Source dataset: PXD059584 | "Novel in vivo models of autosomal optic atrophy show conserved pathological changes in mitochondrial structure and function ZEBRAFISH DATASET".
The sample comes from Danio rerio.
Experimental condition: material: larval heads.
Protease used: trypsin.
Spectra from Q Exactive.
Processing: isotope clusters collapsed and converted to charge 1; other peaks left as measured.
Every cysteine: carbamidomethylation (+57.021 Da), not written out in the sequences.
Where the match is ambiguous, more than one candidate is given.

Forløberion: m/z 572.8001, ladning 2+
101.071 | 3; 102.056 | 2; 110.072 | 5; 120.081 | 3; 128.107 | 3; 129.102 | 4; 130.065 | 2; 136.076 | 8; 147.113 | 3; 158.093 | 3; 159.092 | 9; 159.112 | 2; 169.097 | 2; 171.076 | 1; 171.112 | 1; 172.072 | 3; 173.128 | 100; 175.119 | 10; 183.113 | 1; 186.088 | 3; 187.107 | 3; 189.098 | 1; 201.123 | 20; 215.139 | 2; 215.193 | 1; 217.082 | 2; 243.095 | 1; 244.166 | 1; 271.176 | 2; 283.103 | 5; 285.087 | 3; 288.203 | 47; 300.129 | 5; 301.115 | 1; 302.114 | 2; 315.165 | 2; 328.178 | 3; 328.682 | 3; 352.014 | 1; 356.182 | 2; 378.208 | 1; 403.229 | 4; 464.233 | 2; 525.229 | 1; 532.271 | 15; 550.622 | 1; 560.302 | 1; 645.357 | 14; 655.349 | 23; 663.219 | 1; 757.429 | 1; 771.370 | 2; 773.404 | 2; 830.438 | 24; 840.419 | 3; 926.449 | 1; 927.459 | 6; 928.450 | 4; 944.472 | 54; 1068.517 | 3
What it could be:
- SINGQIEDIR (99%)
Formula: C47H81N15O18 | Calculated monoisotopic mass: 1143.5884 Da | Precursor error: -2.4 ppm | Matched intensity: 73% | Protein: Collagen type II, alpha 1 (col2a1a, Q2LDA1) | Neutral mass: 1143.586 Da | Residues the ladder does not order: S1-I2, G4-Q5
Labelled peaks: 101.071 [Q immonium], 102.056 [E immonium], 158.093 [y1-NH3+], 172.072 [internal NG], 173.128 [a2+], 175.119 [y1+], 183.113 [b2-H2O+], 186.088 [internal GQ], 201.123 [b2+], 271.176 [y2-NH3+], 288.203 [y2+], 300.129 [internal NGQ], 315.165 [b3+], 378.208 [y6-H2O++], 403.229 [y3+], 464.233 [y8-NH3++], 532.271 [y4+], 645.357 [y5+], 830.438 [y7+], 927.459 [y8-NH3+], 944.472 [y8+]